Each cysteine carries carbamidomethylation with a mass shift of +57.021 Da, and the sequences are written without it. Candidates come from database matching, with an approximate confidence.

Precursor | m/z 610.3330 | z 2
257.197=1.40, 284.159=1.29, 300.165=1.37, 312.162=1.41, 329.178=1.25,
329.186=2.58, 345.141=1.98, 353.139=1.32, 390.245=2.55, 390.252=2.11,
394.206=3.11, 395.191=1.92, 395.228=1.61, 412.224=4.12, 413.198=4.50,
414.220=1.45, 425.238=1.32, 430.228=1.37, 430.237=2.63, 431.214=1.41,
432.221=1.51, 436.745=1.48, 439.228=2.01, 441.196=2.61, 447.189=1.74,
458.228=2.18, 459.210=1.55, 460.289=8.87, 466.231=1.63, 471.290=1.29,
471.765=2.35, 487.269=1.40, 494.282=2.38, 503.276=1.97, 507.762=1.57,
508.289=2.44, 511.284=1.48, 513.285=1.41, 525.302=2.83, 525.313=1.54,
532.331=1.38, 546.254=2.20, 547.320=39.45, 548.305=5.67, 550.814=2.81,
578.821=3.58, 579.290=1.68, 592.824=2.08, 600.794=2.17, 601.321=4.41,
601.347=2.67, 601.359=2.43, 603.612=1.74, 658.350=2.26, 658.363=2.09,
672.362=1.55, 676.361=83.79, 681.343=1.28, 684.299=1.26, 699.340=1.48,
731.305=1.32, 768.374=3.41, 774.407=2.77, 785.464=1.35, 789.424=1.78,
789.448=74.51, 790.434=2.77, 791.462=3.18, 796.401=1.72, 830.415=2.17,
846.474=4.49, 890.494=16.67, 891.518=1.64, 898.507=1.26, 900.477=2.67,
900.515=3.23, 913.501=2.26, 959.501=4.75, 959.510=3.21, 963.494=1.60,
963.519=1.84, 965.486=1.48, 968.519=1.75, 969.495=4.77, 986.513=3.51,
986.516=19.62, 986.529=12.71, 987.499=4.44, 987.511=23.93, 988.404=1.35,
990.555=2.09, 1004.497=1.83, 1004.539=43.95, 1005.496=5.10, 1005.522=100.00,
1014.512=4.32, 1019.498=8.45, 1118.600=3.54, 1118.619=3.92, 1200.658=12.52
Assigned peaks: 676.361 is y6, 789.448 is y7, 1004.539 is y9, 547.320 is y5, 987.511 is y9-NH3, 890.494 is y8, 986.529 is y9-H2O, 460.289 is y4, 413.198 is b4-NH3, 601.321 is prec-NH3 2+, 412.224 is b4-H2O, 525.302 is b5-H2O, 658.350 is y6-H2O, 458.228 is internal-NTLE, 830.415 is b8, 395.228 is y7 2+, 672.362 is b6, 436.745 is y8-H2O 2+, 431.214 is internal-TLES, 430.228 is b4, 329.178 is b3
Candidate peptides:
1) TINTLESATLR as its M+1 isotope (prob. 90%)
PTMs: none
Calculated mass: 1217.6616 Da
Intensity explained: 52%
Observed mass: 1218.651 Da (M+1 peak)

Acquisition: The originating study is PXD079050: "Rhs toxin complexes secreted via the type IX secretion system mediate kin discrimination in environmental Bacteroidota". The sample was taken from Chryseobacterium nematophagum. Sample conditions: material: culture supernatant (secreted proteins); genotype: wild type; time: overnight culture; extract: TCA precipitation. Proteins were digested with trypsin. For these measurements the instrument was timsTOF HT.